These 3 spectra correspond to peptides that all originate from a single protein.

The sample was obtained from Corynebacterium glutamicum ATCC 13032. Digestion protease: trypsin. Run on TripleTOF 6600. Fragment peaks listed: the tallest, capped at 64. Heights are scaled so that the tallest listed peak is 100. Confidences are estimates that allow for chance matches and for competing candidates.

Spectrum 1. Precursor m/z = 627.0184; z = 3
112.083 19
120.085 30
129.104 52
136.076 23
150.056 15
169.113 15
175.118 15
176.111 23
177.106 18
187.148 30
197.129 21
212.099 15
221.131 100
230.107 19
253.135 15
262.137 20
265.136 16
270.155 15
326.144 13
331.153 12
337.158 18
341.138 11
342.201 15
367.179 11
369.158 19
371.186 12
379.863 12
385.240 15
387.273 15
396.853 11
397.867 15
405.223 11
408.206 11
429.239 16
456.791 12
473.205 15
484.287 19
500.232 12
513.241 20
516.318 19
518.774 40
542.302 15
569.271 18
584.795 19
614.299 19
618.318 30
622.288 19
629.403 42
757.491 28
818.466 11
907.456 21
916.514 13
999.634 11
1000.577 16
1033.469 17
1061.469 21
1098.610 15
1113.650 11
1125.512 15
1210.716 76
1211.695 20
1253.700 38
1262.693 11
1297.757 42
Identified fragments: 175.118 [y1 +R] | 387.273 [y3 +VI] | 516.318 [y4 +E] | 629.403 [y5 +I] | 757.491 [y6 +K] | 999.634 [y8 +IE] | 1113.650 [y9 +N] | 1210.716 [y10 +P] | 1297.757 [y11 +S] | 221.131 [a2] | 342.201 [int IEV]
Candidate: TFPVHSPNIEKIEVIR [99%]

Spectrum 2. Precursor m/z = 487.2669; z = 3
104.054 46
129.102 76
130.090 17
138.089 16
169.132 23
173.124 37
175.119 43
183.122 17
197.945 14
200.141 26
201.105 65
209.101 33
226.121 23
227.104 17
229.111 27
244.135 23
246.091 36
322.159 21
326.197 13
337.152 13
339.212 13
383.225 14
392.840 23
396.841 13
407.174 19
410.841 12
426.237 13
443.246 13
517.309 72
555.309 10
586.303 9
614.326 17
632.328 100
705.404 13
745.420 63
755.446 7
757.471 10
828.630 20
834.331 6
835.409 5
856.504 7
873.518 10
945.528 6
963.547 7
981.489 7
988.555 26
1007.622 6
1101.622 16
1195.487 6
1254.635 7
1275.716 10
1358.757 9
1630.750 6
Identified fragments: 175.119 [y1 +R] | 517.309 [y5] | 632.328 [y6 +D] | 745.420 [y7 +I] | 873.518 [y8 +K] | 988.555 [y9 +D] | 1101.622 [y10 +L] | 246.091 [b2 +MN] | 614.326 [y6-H2O] | 856.504 [y8-NH3] | 104.054 [immonium M]
Candidate: MNILDKIDAASLR [99%]

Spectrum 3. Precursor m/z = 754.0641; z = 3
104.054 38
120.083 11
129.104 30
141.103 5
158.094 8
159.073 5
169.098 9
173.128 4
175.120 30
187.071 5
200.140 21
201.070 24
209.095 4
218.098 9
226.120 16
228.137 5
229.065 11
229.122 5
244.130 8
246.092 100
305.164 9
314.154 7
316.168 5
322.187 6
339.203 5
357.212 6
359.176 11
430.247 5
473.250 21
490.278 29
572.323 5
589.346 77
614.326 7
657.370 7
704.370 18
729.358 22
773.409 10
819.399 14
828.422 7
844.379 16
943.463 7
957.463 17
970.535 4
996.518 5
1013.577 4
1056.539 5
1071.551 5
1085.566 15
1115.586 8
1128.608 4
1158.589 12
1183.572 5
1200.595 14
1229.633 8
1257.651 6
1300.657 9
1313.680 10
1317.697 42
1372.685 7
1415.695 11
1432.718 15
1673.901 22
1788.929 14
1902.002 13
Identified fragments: 175.120 [y1 +R] | 322.187 [y2 +F] | 490.278 [y4 +PA] | 589.346 [y5 +V] | 704.370 [y6 +D] | 819.399 [y7 +D] | 1317.697 [y12] | 1432.718 [y13 +D] | 773.409 [y14++ +I] | 1673.901 [y15 +K] | 1788.929 [y16 +D] | 1902.002 [y17 +L] | 246.092 [b2 +MN] | 359.176 [b3 +I] | 1085.566 [b10] | 158.094 [y1-NH3] | 305.164 [y2-NH3] | 473.250 [y4-NH3] | 572.323 [y5-NH3] | 1071.551 [y9-NH3] | 1158.589 [y10-NH3] | 1229.633 [y11-NH3] | 1300.657 [y12-NH3] | 1415.695 [y13-NH3] | 229.065 [b2-NH3] | 996.518 [b9-H2O] | 218.098 [a2] | 141.103 [int PA-CO] | 169.098 [int PA] | 187.071 [int DA] | 200.140 [int NI-CO] | 228.137 [int NI] | 244.130 [int DK] | 316.168 [int PAF] | 357.212 [int LDK] | 104.054 [immonium M] | 120.083 [immonium F]
Candidate: MNILDKIDAASLRDDVPAFR [99%]

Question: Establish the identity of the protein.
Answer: Large ribosomal subunit protein bL19 (rplS, Q8NNZ0).

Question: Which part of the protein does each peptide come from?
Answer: MNILDKIDAASLR (1-13), MNILDKIDAASLRDDVPAFR (1-20), TFPVHSPNIEKIEVIR (72-87).

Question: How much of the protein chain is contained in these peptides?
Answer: In residues: 36 of 113, or 32%.